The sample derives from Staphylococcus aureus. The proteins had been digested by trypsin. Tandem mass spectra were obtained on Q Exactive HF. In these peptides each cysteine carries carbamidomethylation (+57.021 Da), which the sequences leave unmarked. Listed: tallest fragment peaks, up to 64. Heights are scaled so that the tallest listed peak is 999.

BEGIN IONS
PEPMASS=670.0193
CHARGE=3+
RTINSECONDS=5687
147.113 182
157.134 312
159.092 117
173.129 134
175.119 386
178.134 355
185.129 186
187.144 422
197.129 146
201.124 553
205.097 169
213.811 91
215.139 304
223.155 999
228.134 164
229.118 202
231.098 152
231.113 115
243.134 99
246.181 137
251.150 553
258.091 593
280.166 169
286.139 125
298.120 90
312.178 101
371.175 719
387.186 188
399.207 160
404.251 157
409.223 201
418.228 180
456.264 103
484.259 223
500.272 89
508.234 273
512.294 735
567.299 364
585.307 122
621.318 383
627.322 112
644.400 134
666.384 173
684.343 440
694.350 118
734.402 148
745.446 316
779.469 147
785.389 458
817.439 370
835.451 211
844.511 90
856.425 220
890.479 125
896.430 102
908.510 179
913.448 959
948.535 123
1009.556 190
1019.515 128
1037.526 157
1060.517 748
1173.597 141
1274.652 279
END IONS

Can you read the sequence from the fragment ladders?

The precursor has m/z 670.0193 and charge 3+, which gives a neutral mass of 2007.036 Da.

y ions read from the C-terminal end; the starting point is water plus a proton (19.018):
y1 175.119: +156.101 = R
y2 312.178: +137.059 = H
y3 399.207: +87.029 = S
y4 512.294: +113.087 = L/I
y5 627.322: +115.028 = D
y6 684.343: +57.021 = G
y7 785.389: +101.046 = T
y8 856.425: +71.036 = A
y9 913.448: +57.023 = G
y10 1060.517: +147.069 = F
y11 1173.597: +113.080 = L/I
y12 1274.652: +101.055 = T
Subtract the last y ion from the whole peptide (MH+): 733.39 = residues left unassigned

The b-ion series, read from the N-terminus, with a start of 1.007 (one proton):
b2 251.150: +250.143 = a gap that fits H + L/I (order open)
b4 508.234: +257.084 = a gap that fits C(+57.02) + P, or E + Q (order open)
b5 621.318: +113.084 = L/I
b6 734.402: +113.084 = L/I
b7 835.451: +101.049 = T
b8 948.535: +113.084 = L/I

Combined: [gap 250.143][gap 257.084]LLTLFGATGDLSHR. These steps give only the mass of each gap. Read L as L or I.

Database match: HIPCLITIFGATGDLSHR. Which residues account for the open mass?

HI accounts for the 250.143 gap (calc. 250.143).
PC[Carbamidomethyl] accounts for the 257.084 gap (calc. 257.083).
Whole peptide: calculated 2007.036 Da, measured 2007.036.

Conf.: confident
Fragment assignments: 173.13 internal LS-CO | 175.12 y1 | 187.14 internal IT-CO | 197.13 internal IT-H2O | 201.12 internal LS | 205.10 internal FG | 215.14 internal IT | 223.16 a2 | 229.12 internal DL | 251.15 b2 | 258.09 internal PC | 286.14 internal GDL | 312.18 y2 | 371.18 internal IPC | 387.19 internal TGDL | 399.21 y3 | 409.22 b7-H2O^2+ | 418.23 b7^2+ | 484.26 internal IPCL | 508.23 b4 | 512.29 y4 | 585.31 internal PCLIT | 621.32 b5 | 627.32 y5 | 684.34 y6 | 734.40 b6 | 785.39 y7 | 817.44 b7-H2O | 835.45 b7 | 856.43 y8 | 896.43 y9-NH3 | 913.45 y9 | 948.54 b8 | 1060.52 y10 | 1173.60 y11 | 1274.65 y12
Another precursor seems to contribute: ALFTEIVYGTVK (2+, m/z 670.88): 147.11 y1 | 185.13 b2 | 246.18 y2 | 404.25 y4 | 666.38 y6 | 779.47 y7 | 908.51 y8 | 1009.56 y9